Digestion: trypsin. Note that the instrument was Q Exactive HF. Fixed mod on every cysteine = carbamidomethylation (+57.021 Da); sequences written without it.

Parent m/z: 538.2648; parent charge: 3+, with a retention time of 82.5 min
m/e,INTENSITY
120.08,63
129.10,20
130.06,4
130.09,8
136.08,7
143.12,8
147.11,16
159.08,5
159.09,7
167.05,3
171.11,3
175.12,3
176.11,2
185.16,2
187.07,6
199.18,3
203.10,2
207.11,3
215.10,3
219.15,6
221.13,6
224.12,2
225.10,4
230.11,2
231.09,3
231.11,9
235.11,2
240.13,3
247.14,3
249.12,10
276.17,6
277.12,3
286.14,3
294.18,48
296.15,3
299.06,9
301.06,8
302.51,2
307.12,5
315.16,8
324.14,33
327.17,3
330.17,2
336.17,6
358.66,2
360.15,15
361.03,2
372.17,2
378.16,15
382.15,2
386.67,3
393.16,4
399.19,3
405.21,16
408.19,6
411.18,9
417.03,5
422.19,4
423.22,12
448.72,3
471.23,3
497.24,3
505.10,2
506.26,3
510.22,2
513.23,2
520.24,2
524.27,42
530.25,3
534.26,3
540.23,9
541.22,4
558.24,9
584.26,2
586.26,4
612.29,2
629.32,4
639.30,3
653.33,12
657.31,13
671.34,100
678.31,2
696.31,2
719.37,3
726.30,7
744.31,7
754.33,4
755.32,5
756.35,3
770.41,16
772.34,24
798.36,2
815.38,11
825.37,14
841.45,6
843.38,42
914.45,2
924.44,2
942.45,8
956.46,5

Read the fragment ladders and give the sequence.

The precursor, m/z 538.2648 with charge state 3+, has neutral mass 1611.773 Da.

Reading the y ions from the C-terminus, with water plus a proton (19.018) as the start:
y1 147.11: +128.09 = K
y2 294.18: +147.07 = F
y3 423.22: +129.04 = E
y4 524.27: +101.05 = T
y5 671.34: +147.07 = F
y6 770.41: +99.07 = V
y7 841.45: +71.04 = A
What is left from the last y ion to MH+: 771.33 = an unread stretch

b ions read from the N-terminal end; the starting point is a proton (1.007):
b2 324.14: +323.13 = perhaps H + W (order unknown)
b3 411.18: +87.04 = S
b4 558.24: +147.06 = F
b5 657.31: +99.07 = V
b6 772.34: +115.03 = D
b7 843.38: +71.04 = A
b8 942.45: +99.07 = V

Sequence with mass gaps: (323.13 Da)SFVDAVFTEFK.

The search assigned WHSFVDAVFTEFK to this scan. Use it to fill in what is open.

WH weighs 323.138, for the gap of 323.13.
The peptide's calculated mass is 1611.772 Da.

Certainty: almost certain
Assigned peaks: 671.34: y5 | 120.08: F immonium | 294.18: y2 | 843.38: b7 | 524.27: y4 | 324.14: b2 | 772.34: b6 | 129.10: y1-H2O | 405.21: y3-H2O | 770.41: y6 | 147.11: y1 | 378.16: internal FTE | 360.15: internal FTE-H2O | 825.37: b7-H2O | 657.31: b5 | 423.22: y3 | 653.33: y5-H2O | 815.38: a7 | 249.12: internal FT | 540.23: b4-H2O | 411.18: b3 | 558.24: b4 | 231.11: internal FT-H2O | 143.12: internal AV-CO | 942.45: b8 | 130.09: y1-NH3 | 159.09: W immonium | 219.15: internal FV-CO | 336.17: y5++ | 841.45: y7 | 276.17: y2-H2O | 187.07: internal DA | 221.13: internal FT-CO | 159.08: internal DA-CO | 393.16: b3-H2O | 754.33: b6-H2O | 629.32: a5 | 225.10: internal HS | 422.19: b7++ | 639.30: b5-H2O | 506.26: y4-H2O | 171.11: internal AV | 386.67: b6++ | 530.25: a4 | 247.14: internal FV | 215.10: internal VD | 296.15: a2 | 207.11: internal SF-CO | 471.23: internal HSFV | 327.17: y5-H2O++ | 277.12: internal EF | 286.14: internal VDA | 235.11: internal SF | 924.44: b8-H2O | 372.17: internal HSF | 914.45: a8